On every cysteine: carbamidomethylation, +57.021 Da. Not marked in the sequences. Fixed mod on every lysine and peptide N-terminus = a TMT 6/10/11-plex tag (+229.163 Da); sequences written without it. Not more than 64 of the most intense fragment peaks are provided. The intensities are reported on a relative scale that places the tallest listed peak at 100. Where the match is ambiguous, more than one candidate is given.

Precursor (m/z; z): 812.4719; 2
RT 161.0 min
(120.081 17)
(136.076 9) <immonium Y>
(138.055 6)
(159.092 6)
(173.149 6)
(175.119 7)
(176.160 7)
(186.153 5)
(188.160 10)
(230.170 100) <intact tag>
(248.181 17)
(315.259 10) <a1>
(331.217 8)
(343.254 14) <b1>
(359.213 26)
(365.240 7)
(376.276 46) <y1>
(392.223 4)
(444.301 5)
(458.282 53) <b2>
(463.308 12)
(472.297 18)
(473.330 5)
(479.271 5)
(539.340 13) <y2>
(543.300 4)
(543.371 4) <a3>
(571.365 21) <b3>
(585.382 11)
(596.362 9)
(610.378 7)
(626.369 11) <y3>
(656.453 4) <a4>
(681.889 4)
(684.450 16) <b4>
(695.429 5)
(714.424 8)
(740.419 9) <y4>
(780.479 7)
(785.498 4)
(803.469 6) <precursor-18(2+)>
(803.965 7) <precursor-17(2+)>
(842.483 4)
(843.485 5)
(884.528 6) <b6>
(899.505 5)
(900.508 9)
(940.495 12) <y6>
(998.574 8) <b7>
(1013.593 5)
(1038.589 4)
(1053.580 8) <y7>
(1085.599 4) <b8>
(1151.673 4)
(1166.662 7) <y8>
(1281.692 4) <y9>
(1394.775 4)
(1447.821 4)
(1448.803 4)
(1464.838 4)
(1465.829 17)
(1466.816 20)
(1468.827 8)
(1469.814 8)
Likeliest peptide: LDLLEANSYK
Confidence: 0.99
Other possibilities: -
Monoisotopic mass: 1622.9285 Da | Intensity explained: 53% | Bonds covered: 8 of 9 | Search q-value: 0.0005 | Protein's organism: Homo sapiens | Neutral mass: 1622.929 Da

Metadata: The biological material was derived from Homo sapiens. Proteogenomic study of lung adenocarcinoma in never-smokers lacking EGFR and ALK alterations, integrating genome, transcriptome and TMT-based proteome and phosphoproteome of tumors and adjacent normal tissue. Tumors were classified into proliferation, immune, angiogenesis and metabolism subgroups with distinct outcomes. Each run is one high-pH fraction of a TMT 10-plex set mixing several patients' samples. Experimental condition: material: lung tissue; clinical group: never-smoker lung adenocarcinoma without EGFR or ALK alteration; extract: tryptic peptides, high-pH reversed-phase fraction, global proteome; fraction: 7. Enzyme: trypsin. Spectra were acquired by HCD fragmentation; the instrument was Q Exactive.